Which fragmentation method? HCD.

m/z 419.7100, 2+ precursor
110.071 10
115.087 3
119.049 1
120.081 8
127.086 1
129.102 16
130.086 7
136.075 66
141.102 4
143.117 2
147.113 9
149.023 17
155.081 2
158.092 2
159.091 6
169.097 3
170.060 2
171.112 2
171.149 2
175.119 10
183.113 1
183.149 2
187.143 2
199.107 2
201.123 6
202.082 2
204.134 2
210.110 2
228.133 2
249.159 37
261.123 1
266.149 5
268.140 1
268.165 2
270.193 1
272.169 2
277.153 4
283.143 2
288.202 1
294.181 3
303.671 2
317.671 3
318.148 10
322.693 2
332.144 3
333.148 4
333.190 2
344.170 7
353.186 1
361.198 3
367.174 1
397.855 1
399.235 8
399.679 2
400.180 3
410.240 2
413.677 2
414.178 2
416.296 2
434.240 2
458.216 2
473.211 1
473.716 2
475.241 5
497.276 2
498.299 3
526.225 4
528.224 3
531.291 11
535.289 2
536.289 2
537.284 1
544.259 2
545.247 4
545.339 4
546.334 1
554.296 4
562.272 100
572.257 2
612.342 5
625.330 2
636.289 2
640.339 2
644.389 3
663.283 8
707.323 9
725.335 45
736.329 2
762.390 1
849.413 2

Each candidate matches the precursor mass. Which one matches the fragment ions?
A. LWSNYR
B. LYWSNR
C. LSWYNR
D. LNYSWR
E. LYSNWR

E - LYSNWR. For the b and y ions, the match counts are 2 for A, 4 for B, 3 for C, 4 for D and 6 for E.

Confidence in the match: strong
Ions assigned:
Imm-Y: 136.075
y1-NH3: 158.092
Imm-W: 159.091
y1: 175.119
internal SN: 202.082
a2: 249.159
b2: 277.153
y2-NH3: 344.170
y2: 361.198
y3-NH3: 458.216
y3: 475.241
y4-H2O: 544.259
y4-NH3: 545.247
y4: 562.272
y5-H2O: 707.323
y5: 725.335